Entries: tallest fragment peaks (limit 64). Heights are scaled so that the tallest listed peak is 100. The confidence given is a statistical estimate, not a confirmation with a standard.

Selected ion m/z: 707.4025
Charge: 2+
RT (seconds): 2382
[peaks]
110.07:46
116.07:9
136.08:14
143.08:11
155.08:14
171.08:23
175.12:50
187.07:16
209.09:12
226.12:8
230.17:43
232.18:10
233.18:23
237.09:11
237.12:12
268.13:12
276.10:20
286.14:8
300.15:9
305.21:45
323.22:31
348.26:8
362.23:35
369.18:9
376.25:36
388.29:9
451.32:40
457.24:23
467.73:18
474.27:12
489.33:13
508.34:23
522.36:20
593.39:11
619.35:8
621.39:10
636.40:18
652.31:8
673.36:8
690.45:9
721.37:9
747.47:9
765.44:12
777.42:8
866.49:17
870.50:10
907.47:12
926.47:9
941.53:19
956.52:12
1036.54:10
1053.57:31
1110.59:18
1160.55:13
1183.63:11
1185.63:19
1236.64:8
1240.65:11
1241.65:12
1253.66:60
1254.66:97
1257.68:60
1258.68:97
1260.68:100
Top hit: (+304.21)-AIC(+57.02)QEGK(+304.21)
Reliability: 0.90
Modified residues: a TMTpro tag on the N-terminus, carbamidomethylation on C3 and a TMTpro tag on K7
Monoisotopic mass: 1412.7943 Da
Precursor mass error: -2.7 ppm
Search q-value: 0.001
Protein: Complement factor H-related protein 5 (CFHR5, Q9BXR6)
Taxon: Homo sapiens
Fragment ions:
tag ion	305.21
a1	348.26
b1	376.25
y1	451.32
b2	489.33
y2	508.34
y4	765.44
b4	777.42
y5-H2O	907.47

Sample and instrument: Derived from Homo sapiens. The digest was prepared with trypsin. The mass spectrometer used was Orbitrap Exploris 480, with HCD as the fragmentation method.